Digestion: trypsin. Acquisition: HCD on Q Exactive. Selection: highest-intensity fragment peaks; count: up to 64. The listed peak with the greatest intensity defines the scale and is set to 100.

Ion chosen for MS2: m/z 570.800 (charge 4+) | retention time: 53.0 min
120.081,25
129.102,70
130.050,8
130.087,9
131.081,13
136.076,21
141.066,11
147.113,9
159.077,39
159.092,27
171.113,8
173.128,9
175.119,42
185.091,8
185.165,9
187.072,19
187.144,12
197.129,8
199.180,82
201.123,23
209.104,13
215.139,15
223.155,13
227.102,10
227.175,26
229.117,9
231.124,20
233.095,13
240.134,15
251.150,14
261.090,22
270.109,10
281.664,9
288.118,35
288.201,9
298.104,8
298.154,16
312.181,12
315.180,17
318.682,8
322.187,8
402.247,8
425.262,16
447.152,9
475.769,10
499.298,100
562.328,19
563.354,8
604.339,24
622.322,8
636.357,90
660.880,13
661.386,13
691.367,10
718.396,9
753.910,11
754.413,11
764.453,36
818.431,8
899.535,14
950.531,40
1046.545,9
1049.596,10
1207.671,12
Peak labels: 131.081 int. TG-CO, 141.066 int. TG-H2O, 159.077 int. TG, 159.092 imm W, 171.113 int. IG, 173.128 int. TV-CO, 175.119 y1, 187.072 int. GE, 187.144 int. LT-CO, 197.129 int. LT-H2O, 199.180 a2, 201.123 int. TV, 215.139 int. LT, 227.175 b2, 229.117 int. DI, 233.095 int. EM-CO, 261.090 int. EM, 270.109 int. TGE-H2O, 288.118 int. TGE, 288.201 y2, 315.180 int. WK, 318.682 y5++, 402.247 y3, 447.152 int. GEME, 475.769 y7++, 499.298 y4, 604.339 y10++, 636.357 y5, 660.880 y11++, 661.386 y11++ isotope, 718.396 y12++, 753.910 y13++, 754.413 y13++ isotope, 764.453 y6, 818.431 y14++, 950.531 y7, 1049.596 y8, 1207.671 y10
Proposed sequence: LLTGEMEADIGTVWKHPNLR, 0.99
Modified residues: none | Matched intensity: 69% | Cleavages seen: 14 of 19 | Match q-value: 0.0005 | Order not shown by the fragments: T3-M6, G11-T12